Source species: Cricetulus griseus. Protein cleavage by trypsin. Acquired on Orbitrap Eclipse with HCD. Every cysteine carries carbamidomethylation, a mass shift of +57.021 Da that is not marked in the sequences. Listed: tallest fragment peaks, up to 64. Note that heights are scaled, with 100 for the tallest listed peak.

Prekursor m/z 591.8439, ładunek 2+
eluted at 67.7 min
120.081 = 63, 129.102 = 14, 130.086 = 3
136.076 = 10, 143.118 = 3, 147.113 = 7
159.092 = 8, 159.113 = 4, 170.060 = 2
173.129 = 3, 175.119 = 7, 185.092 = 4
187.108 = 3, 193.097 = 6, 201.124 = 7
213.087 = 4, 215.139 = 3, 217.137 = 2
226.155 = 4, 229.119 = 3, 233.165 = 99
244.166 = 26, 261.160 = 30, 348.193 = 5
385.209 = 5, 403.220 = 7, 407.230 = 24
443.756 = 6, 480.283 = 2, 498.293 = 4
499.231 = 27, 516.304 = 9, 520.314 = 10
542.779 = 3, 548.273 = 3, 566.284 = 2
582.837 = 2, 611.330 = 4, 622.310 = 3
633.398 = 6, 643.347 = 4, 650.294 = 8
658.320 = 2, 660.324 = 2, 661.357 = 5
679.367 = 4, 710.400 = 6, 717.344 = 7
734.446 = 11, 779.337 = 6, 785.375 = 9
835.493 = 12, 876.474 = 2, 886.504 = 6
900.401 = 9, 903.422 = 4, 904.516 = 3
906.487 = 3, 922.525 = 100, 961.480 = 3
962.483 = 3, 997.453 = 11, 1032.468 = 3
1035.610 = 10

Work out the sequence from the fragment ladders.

The precursor ion (m/z 591.8439, charge 2+) has a neutral mass of 1181.673 Da.

y ions in order from the C-terminus, measured from water plus a proton (19.018):
y1 147.113: +128.095 = K
y2 244.166: +97.053 = P
y3 407.230: +163.064 = Y
y4 520.314: +113.084 = L/I
y5 633.398: +113.084 = L/I
y6 734.446: +101.048 = T
y7 835.493: +101.047 = T
y8 922.525: +87.032 = S
y9 1035.610: +113.085 = L/I
MH+ - last y ion: 147.07 = F

b series from the N-terminal end, starting value H+ (1.007):
b2 261.160: +260.153 = a gap consistent with F + L/I
b3 348.193: +87.033 = S

FLSTTIIYPK matches; calculated mass 1181.670 Da. The masses do not tell L from I, so that choice is not read from the ladders.

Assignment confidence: 99%
Marked peaks:
147.113,y1
244.166,y2
407.230,y3
520.314,y4
633.398,y5
734.446,y6
835.493,y7
922.525,y8
1035.610,y9
261.160,b2
348.193,b3
129.102,y1-H2O
130.086,y1-NH3
226.155,y2-H2O
904.516,y8-H2O
233.165,a2
582.837,parent-H2O^2
173.129,int LS-CO
201.124,int LS
215.139,int TI
403.220,int LSTT
120.081,imm. F
136.076,imm. Y
Probably mixed in: GGLHFVVPSVEGSMAER [z=3] - y1 175.119, b6 611.330, y6 650.294, b7 710.400, y7 779.337